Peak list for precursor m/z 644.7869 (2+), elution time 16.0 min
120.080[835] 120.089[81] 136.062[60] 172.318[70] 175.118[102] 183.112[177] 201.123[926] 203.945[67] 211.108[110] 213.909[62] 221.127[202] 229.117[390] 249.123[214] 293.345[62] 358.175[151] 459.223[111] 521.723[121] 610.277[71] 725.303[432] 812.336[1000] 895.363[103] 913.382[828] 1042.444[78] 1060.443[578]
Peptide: EVFTSS[Formyl]SSSSSR
Chance of being right: 70%
Also possible: other 30%
Measured neutral mass: 1287.559 Da
Interpreted peaks: 812.336 -> y8, 201.123 -> a2, 120.080 -> imm(F), 913.382 -> y9, 1060.443 -> y10, 725.303 -> y7, 229.117 -> b2, 249.123 -> int. FT, 221.127 -> int. FT-28, 358.175 -> b3-18, 521.723 -> y10-18(2+), 459.223 -> b4-18, 211.108 -> b2-18, 895.363 -> y9-18, 175.118 -> y1, 1042.444 -> y10-18, 610.277 -> y6

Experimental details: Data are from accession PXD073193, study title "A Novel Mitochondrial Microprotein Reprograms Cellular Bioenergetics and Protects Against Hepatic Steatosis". The material is from Homo sapiens. The sample: extract: immunoprecipitate, in-gel tryptic digest. Enzymatic digestion was performed using trypsin. Precursors were fragmented using HCD; instrument: Orbitrap Exploris 480.